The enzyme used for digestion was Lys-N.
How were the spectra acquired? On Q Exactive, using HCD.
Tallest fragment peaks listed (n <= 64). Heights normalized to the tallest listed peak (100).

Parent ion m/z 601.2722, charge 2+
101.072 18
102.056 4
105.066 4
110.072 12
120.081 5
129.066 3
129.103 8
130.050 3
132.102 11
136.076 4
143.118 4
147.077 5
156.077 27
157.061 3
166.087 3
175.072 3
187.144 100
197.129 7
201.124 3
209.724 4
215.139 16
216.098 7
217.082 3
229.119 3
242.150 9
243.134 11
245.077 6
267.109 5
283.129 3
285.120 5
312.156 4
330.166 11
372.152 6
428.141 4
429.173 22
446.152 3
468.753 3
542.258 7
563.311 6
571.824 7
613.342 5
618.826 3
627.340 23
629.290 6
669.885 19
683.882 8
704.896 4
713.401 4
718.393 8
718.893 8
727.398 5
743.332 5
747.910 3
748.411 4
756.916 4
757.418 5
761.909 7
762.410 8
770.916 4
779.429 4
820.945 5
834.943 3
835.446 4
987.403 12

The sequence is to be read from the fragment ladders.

Precursor neutral mass is 1200.530 Da (m/z 601.2722, charge state 2+).

Start at 19.018 (water plus a proton) and follow the y series from the C-terminus:
y1 156.077: +137.059 = H
y2 285.120: +129.043 = E
y3 372.152: +87.032 = S
y4 429.173: +57.021 = G
y5 542.258: +113.085 = L/I
y6 629.290: +87.032 = S
y7 743.332: +114.042 = N
y9 987.403: +244.071 = a gap (could be D + E, or M(+15.99) + P, in either order)
Mass difference, last y ion to MH+: 214.13 = a gap (could be L/I + T, in either order)

b series (read from the N-terminus; start 1.007, a proton):
b2 215.139: +214.132 = a gap (could be L/I + T, in either order)
b3 330.166: +115.027 = D

Between the cleavages of b 330.166 and y 743.332, by the precursor mass: 129.05 = E

Combined: <gap 214.132>DENSLGSEH. These steps give only the mass of each gap. Read L as L or I.

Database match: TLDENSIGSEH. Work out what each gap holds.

TL weighs 214.132, for the gap of 214.132.
Calculated mass 1200.526 Da; observed 1200.530 Da.

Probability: 99%
Peak annotations: a2 187.144; y1 156.077; y4 429.173; b2 215.139; y9 987.403; imm H 110.072; b3 330.166; y5 542.258; b2-H2O 197.129; y6 629.290; int(DE) 245.077; y3 372.152; y2 285.120; y2-H2O 267.109; y7 743.332; b3-H2O 312.156; imm E 102.056; int(SE) 217.082; int(LD) 229.119; int(SI) 201.124; int(DENS) 446.152